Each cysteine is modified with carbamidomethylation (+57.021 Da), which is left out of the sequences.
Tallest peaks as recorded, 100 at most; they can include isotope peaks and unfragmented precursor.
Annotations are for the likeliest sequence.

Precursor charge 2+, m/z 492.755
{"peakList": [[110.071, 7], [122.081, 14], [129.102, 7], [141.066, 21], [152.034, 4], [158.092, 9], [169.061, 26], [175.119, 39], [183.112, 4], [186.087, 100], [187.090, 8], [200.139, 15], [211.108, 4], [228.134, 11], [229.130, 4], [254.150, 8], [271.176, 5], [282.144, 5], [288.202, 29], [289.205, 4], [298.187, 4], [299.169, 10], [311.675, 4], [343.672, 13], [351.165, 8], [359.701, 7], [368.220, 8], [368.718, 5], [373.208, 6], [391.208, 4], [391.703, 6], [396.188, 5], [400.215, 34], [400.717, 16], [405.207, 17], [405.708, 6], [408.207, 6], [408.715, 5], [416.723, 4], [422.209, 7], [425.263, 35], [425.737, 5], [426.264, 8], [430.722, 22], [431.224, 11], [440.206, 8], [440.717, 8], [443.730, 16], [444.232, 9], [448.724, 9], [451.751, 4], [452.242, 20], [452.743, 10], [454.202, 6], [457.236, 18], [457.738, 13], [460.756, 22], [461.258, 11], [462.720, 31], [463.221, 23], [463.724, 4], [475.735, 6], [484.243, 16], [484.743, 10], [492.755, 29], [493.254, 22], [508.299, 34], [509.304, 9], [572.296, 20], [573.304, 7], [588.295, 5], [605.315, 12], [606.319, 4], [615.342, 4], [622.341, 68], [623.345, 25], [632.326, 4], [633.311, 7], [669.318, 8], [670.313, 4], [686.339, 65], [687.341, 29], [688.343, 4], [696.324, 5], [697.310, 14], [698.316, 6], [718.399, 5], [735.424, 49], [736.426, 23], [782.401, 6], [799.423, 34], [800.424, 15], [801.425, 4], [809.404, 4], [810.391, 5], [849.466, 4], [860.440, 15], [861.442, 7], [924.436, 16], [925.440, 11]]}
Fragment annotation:
  175.119 y1
  288.202 y2
  425.263 y3
  572.296 y4
  686.339 y5
  343.672 y5++
  799.423 y6
  400.215 y6++
  457.236 y7++
  186.087 b2
  299.169 b3
  697.310 b6
  810.391 b7
  508.299 y4-CH4SO
  622.341 y5-CH4SO
  669.318 y5-NH3
  311.675 y5-CH4SO++
  735.424 y6-CH4SO
  782.401 y6-NH3
  391.703 y6-NH3++
  849.466 y7-CH4SO
  448.724 y7-NH3++
  169.061 b2-NH3
  282.144 b3-NH3
  396.188 b4-NH3
  633.311 b6-CH4SO
  158.092 a2
  271.176 a3
  460.756 precursor-CH4SO++
  484.243 precursor-NH3++
  492.755 precursor++
  200.139 int. NL-CO
  228.134 int. NL
  110.071 imm(H)
  187.090 b2 M+1
  289.205 y2 M+1
  400.717 y6++ M+1
  426.264 y3 M+1
  457.738 y7++ M+1
  461.258 precursor-CH4SO++ M+1
  484.743 precursor-NH3++ M+1
  493.254 precursor++ M+1
  509.304 y4-CH4SO M+1
  573.304 y4 M+1
  623.345 y5-CH4SO M+1
  687.341 y5 M+1
  688.343 y5 M+2
  698.316 b6 M+1
  736.426 y6-CH4SO M+1
  800.424 y6 M+1
  801.425 y6 M+2
Plausible peptides:
1. ANLNM[Oxidation]HLR | very high, 99%
Chemical formula: C40H69N15O12S
Monoisotopic mass: 983.4971 Da
Intensity explained: 70%
Cleavages seen: 7 of 7
Precursor neutral mass: 983.495 Da

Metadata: Sample origin: Homo sapiens. Digestion enzyme: trypsin. For these spectra the fragmentation method was HCD.